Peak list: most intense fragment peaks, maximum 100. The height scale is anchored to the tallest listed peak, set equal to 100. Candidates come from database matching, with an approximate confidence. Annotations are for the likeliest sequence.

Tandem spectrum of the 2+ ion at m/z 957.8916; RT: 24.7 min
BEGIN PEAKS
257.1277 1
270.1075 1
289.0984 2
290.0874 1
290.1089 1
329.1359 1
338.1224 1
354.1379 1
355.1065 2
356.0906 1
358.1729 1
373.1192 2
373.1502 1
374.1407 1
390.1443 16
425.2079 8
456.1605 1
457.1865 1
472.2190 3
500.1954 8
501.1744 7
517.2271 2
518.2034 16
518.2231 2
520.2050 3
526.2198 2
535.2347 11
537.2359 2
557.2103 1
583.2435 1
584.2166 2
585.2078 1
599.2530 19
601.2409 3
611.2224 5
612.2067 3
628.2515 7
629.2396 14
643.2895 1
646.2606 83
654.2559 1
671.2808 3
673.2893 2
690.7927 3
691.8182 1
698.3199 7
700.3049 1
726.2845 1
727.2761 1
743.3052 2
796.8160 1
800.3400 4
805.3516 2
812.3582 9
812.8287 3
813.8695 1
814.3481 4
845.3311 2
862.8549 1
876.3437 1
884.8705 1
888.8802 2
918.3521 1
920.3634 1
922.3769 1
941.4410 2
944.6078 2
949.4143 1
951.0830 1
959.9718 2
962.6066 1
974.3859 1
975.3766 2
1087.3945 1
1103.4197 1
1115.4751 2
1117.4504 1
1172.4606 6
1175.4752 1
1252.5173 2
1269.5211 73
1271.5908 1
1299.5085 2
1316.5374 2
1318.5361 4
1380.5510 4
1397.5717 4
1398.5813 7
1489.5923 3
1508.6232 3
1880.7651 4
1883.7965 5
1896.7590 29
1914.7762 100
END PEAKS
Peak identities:
1914.78: precursor
646.26: b5
1269.52: y10
599.25: y4
518.20: b4
390.14: b3
629.24: b5-NH3
812.36: y6
425.21: y3
500.20: b4-H2O
628.25: b5-H2O
501.17: b4-NH3
698.32: y5
1172.46: y9
800.34: b7
1380.55: y11-NH3
1397.57: y11
671.28: PGC(+71.04)ENV internal
472.22: NTQQ internal
1508.62: y12-NH3
690.79: y11-NH3++
1316.54: b11
289.10: b2
1252.52: y10-NH3
743.31: b6
373.12: b3-NH3
1299.51: b11-NH3
974.39: b8
457.19: QPGC(+71.04) internal
358.17: TQQ internal
726.28: b6-NH3
1103.42: b9
Candidate sequences: {"C(+71.04)NTQQPGC(+71.04)ENVC(+71.04)YDK": "almost certain"}
Mods: propionamide on C1, propionamide on C8 and propionamide on C12 | Elemental formula: C76H119N23O29S3 | Monoisotopic mass: 1913.7706 Da | Explained intensity: 73% | Bonds covered: 11 of 14 | Precursor neutral mass: 1913.769 Da

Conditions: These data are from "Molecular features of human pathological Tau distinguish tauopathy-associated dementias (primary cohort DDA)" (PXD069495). Species of origin: Homo sapiens. Sample conditions: material: cerebral cortex; clinical group: chronic traumatic encephalopathy; extract: sarkosyl-insoluble fraction. Digest: trypsin. Spectra were acquired on timsTOF Pro.